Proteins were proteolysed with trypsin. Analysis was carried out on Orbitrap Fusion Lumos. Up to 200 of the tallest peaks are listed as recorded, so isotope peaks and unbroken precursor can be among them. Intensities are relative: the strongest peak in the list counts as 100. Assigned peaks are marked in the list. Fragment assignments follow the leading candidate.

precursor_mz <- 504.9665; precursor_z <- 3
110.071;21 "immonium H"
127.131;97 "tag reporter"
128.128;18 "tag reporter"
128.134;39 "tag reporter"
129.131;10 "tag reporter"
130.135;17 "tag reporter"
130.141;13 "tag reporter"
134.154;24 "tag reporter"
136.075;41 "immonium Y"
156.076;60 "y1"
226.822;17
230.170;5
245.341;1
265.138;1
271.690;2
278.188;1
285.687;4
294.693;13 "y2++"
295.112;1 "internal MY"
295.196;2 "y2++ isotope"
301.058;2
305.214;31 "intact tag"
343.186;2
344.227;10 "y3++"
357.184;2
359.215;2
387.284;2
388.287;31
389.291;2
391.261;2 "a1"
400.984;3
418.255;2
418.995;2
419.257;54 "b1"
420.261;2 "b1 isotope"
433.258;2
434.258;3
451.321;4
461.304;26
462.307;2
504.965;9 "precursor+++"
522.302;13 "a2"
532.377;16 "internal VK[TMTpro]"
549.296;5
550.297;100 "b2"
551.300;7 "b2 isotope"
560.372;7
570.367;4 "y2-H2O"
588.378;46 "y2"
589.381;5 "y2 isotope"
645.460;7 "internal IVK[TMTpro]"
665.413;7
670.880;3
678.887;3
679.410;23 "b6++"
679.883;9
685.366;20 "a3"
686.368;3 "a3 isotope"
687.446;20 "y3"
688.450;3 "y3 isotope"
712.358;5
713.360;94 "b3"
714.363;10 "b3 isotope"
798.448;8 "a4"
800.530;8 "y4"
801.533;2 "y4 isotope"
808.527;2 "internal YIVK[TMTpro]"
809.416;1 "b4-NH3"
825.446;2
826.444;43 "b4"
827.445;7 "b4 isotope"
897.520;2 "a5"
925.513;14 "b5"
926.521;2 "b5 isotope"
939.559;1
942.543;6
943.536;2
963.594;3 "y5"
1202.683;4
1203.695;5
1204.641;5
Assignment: [TMTpro]-NMYIVK[TMTpro]H 99%
Theoretical neutral mass: 1511.8780 Da
Matched intensity: 84%
Measured neutral mass: 1511.878 Da
Order not shown by the fragments: none